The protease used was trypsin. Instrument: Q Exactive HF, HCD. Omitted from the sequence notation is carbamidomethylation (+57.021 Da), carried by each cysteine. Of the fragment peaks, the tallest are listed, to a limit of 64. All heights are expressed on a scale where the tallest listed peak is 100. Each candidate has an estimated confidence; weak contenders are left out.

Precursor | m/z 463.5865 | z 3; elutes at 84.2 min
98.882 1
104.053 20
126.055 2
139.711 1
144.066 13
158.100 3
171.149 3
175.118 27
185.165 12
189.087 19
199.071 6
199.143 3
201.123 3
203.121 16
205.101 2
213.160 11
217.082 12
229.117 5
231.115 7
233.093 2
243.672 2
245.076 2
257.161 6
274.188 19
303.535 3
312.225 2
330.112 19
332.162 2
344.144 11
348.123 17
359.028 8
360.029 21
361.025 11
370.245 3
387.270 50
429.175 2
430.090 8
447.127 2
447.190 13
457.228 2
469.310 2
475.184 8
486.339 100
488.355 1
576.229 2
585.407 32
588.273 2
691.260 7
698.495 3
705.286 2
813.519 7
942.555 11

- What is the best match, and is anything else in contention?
  DTMVEDLVVLVR [near certain, 99%]

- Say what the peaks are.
  y4 at 486.339; y3 at 387.270; y5 at 585.407; y1 at 175.118; imm(M) at 104.053; y2 at 274.188; b3-H2O at 330.112; a2 at 189.087; b3 at 348.123; internal MV-CO at 203.121; b4 at 447.190; b2 at 217.082; internal LV-CO at 185.165; internal LV at 213.160; y8 at 942.555; internal VED at 344.144; internal MVED at 475.184; internal MV at 231.115; y7 at 813.519; b6 at 691.260; y2-NH3 at 257.161; b2-H2O at 199.071; internal VE at 229.117; internal VE-CO at 201.123; internal VV at 199.143; internal VV-CO at 171.149; y6 at 698.495; y3-NH3 at 370.245; internal VEDL at 457.228; internal TMV at 332.162; internal ED at 245.076; y4^2+ at 243.672; b5 at 576.229; y4-NH3 at 469.310; internal TM at 233.093; internal LVV at 312.225; b4-H2O at 429.175; internal TM-CO at 205.101